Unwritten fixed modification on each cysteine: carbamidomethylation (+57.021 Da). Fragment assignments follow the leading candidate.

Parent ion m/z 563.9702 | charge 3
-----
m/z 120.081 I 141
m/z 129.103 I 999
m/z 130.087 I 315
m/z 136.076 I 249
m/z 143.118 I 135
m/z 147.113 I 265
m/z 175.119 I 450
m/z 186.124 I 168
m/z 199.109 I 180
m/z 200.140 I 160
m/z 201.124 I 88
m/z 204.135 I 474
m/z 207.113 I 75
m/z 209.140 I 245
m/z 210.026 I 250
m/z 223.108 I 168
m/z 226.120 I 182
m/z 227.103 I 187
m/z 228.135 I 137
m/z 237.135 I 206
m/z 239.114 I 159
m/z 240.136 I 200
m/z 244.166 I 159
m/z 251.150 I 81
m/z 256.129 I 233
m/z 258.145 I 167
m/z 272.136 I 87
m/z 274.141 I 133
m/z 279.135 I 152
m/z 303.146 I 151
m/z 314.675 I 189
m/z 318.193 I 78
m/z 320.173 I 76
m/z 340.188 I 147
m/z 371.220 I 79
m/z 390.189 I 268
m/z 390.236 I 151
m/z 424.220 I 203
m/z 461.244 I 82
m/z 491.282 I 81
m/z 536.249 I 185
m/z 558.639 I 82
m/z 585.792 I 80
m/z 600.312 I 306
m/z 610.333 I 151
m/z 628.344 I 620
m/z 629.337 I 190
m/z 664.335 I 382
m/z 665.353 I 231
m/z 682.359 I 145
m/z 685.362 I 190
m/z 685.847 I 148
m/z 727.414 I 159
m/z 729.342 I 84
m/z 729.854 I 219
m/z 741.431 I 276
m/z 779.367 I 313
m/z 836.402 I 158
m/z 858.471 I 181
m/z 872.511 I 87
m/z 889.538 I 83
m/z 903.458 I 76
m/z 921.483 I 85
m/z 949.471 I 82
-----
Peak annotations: y_1-18 at 129.103, y_6 at 628.344, y_2 at 204.135, b_5 at 664.335, y_1-17 at 130.087, b_6 at 779.367, b_10^2 at 600.312, y_7 at 741.431, b_6^2 at 390.189, y_1 at 147.113, imm Y at 136.076, y_5-18^2 at 237.135, y_6^2 at 314.675, b_4 at 536.249, y_2-18 at 186.124, HT internal at 239.114, b_7 at 836.402, y_4 at 390.236, y_6-18 at 610.333, b_2-17 at 303.146, b_12-17^2 at 685.847, a_8 at 921.483, b_8 at 949.471, IH internal at 251.150, y_5 at 491.282, y_7^2 at 371.220, b_2 at 320.173
Ranking:
* YRTDKN(deam)GIIHTSVGK | strong
Modifications: deamidation on N6 | Molecular formula: C73H120N22O24 | Calculated monoisotopic mass: 1688.8846 Da | Precursor mass error: +2.5 ppm | Backbone bonds with an ion: 11 of 14 | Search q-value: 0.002 | Measured neutral mass: 1688.889 Da | Order taken from the database: Y1-R2, T3-D4, S12-V13

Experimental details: Digestion was done with trypsin. The instrument was Q Exactive HF, and the fragmentation method was HCD.